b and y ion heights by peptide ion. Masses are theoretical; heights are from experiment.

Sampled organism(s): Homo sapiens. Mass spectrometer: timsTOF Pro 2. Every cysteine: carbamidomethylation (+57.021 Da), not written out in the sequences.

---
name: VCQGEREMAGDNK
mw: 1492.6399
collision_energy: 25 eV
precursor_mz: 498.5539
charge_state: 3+
mz: [260.106, 261.156, 430.190, 433.204, 504.241, 553.748, 617.778, 697.793, 859.373]
intensity: [50, 41, 74, 57, 36, 48, 94, 100, 45]
annotation: ["b2", "y2", "b7(2+)", "y4", "y5", "y10(2+)", "y11(2+)", "y12(2+)", "b7"]

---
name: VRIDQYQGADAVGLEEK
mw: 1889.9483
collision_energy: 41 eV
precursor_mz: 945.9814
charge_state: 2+
mz: [484.288, 518.282, 745.409, 860.436, 931.473, 1146.554, 1615.807]
intensity: [97, 100, 33, 62, 70, 77, 65]
annotation: ["b4", "y4", "y7", "y8", "y9", "b10", "b15"]

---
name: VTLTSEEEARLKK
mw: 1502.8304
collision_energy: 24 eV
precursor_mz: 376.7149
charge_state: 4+
mz: [275.208, 388.292, 415.255, 437.261, 501.783, 502.287, 544.393, 545.299, 595.822, 615.430, 744.473, 873.515, 1002.558, 1089.590]
intensity: [32, 22, 64, 100, 55, 49, 21, 19, 60, 41, 52, 54, 35, 25]
annotation: ["y2", "y3", "b4", "y7(2+)", "y8(2+)", "b5", "y4", "y9(2+)", "y10(2+)", "y5", "y6", "y7", "y8", "y9"]

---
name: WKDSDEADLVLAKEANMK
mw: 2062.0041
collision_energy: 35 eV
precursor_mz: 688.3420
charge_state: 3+
mz: [315.182, 360.689, 392.196, 396.208, 430.208, 452.750, 463.233, 474.191, 502.284, 517.241, 558.826, 580.267, 592.276, 632.267, 651.858, 672.328, 716.379, 720.371, 761.310, 773.893, 791.408, 800.896, 817.409, 874.922, 893.436, 904.492, 938.970, 947.374, 1003.560, 1060.458, 1116.645, 1159.527, 1231.672, 1431.751]
intensity: [45, 43, 39, 36, 24, 36, 34, 39, 58, 36, 47, 32, 33, 23, 43, 43, 25, 36, 18, 37, 59, 9, 39, 100, 23, 52, 77, 37, 34, 30, 13, 31, 15, 24]
annotation: ["b2", "y6(2+)", "y3", "y7(2+)", "b3", "y8(2+)", "y4", "b8(2+)", "y9(2+)", "b4", "y10(2+)", "b10(2+)", "y5", "b5", "y12(2+)", "b12(2+)", "y13(2+)", "y6", "b6", "y14(2+)", "y7", "b14(2+)", "y15(2+)", "y16(2+)", "b16(2+)", "y8", "y17(2+)", "b8", "y9", "b9", "y10", "b10", "y11", "y13"]

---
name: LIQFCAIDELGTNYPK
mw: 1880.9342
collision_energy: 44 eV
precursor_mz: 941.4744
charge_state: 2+
mz: [227.175, 244.166, 355.234, 407.229, 502.302, 521.272, 622.320, 662.333, 679.341, 733.370, 792.425, 846.454, 921.468, 961.481, 1036.495, 1090.524, 1149.579, 1203.608, 1220.616, 1361.677, 1380.646, 1527.715, 1655.773]
intensity: [33, 25, 75, 28, 34, 17, 31, 20, 42, 62, 24, 30, 21, 24, 100, 12, 73, 11, 20, 14, 43, 23, 31]
annotation: ["b2", "y2", "b3", "y3", "b4", "y4", "y5", "b5", "y6", "b6", "y7", "b7", "y8", "b8", "y9", "b9", "y10", "b10", "y11", "b12", "y12", "y13", "y14"]

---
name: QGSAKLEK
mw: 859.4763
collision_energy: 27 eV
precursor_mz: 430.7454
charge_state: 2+
mz: [276.155, 517.334, 585.336, 588.372, 675.404, 732.425]
intensity: [100, 55, 58, 68, 99, 37]
annotation: ["y2", "y4", "b6", "y5", "y6", "y7"]

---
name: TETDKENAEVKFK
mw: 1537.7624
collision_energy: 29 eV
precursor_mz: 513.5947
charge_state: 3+
mz: [231.098, 288.137, 294.181, 325.697, 361.216, 422.276, 445.199, 482.759, 521.345, 546.806, 559.254, 604.320, 650.387, 654.843, 696.836, 704.310, 719.365, 721.424, 818.353, 835.467, 889.390, 964.510, 1018.432, 1092.605, 1207.632]
intensity: [13, 12, 32, 21, 20, 25, 19, 20, 32, 26, 14, 26, 16, 100, 14, 17, 39, 15, 9, 12, 7, 8, 12, 9, 10]
annotation: ["b2", "b5(2+)", "y2", "y5(2+)", "y6(2+)", "y3", "b8(2+)", "y8(2+)", "y4", "y9(2+)", "b10(2+)", "y10(2+)", "y5", "y11(2+)", "b12(2+)", "b6", "y12(2+)", "y6", "b7", "y7", "b8", "y8", "b9", "y9", "y10"]

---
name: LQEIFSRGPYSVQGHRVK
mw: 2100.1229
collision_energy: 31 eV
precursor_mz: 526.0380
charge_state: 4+
mz: [371.193, 402.282, 455.764, 539.341, 596.363, 692.384, 718.377, 724.421, 735.900, 809.434, 823.490, 865.976, 910.522, 930.497, 994.527, 1073.585, 1170.638]
intensity: [67, 100, 64, 36, 89, 54, 89, 84, 97, 51, 12, 77, 53, 66, 14, 53, 49]
annotation: ["b3", "y3", "y8(2+)", "y4", "y5", "y12(2+)", "b6", "y6", "y13(2+)", "y14(2+)", "y7", "y15(2+)", "y8", "y16(2+)", "y17(2+)", "y9", "y10"]

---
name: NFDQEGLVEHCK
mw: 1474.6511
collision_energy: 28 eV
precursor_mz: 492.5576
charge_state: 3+
mz: [307.143, 393.202, 421.713, 444.202, 550.264, 573.245, 585.265, 607.777, 634.247, 672.313, 681.311, 785.397, 804.352, 842.419, 971.461]
intensity: [45, 41, 84, 56, 9, 35, 33, 86, 21, 100, 12, 29, 27, 62, 37]
annotation: ["y2", "y6(2+)", "y7(2+)", "y3", "y9(2+)", "y4", "b10(2+)", "y10(2+)", "b5", "y5", "y11(2+)", "y6", "b7", "y7", "y8"]

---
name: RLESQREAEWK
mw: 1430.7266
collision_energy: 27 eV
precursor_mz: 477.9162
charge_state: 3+
mz: [333.192, 399.235, 450.238, 485.757, 486.267, 533.272, 550.278, 614.326, 643.318, 662.314, 1033.506, 1099.549, 1162.549]
intensity: [27, 27, 65, 23, 26, 34, 100, 34, 45, 30, 13, 19, 17]
annotation: ["y2", "b3", "b7(2+)", "b8(2+)", "b4", "y4", "b9(2+)", "b5", "b10(2+)", "y5", "y8", "b9", "y9"]

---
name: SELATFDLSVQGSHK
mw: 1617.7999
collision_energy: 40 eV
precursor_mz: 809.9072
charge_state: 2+
mz: [330.166, 401.203, 556.284, 742.384, 855.468, 964.462, 970.495, 1117.564, 1218.611, 1289.648, 1402.733]
intensity: [57, 85, 38, 100, 100, 33, 87, 66, 64, 45, 54]
annotation: ["b3", "b4", "y5", "y7", "y8", "b9", "y9", "y10", "y11", "y12", "y13"]

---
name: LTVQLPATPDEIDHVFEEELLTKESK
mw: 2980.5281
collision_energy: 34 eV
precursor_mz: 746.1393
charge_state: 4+
mz: [234.145, 409.753, 442.266, 491.282, 538.795, 555.350, 592.330, 603.317, 652.403, 705.414, 723.440, 794.914, 815.428, 818.498, 824.488, 908.970, 947.541, 1076.583, 1079.531, 1082.526, 1130.055, 1165.573, 1205.626, 1214.100, 1270.642, 1334.671, 1352.694]
intensity: [48, 81, 54, 40, 27, 53, 76, 100, 48, 36, 81, 28, 6, 37, 28, 55, 54, 37, 77, 55, 61, 21, 46, 47, 53, 44, 35]
annotation: ["y2", "y7(2+)", "b4", "y4", "y9(2+)", "b5", "y5", "y10(2+)", "b6", "y6", "b7", "y13(2+)", "b15(2+)", "y7", "b8", "y15(2+)", "y8", "y9", "y18(2+)", "b19(2+)", "y19(2+)", "y20(2+)", "y10", "y21(2+)", "y22(2+)", "y23(2+)", "y11"]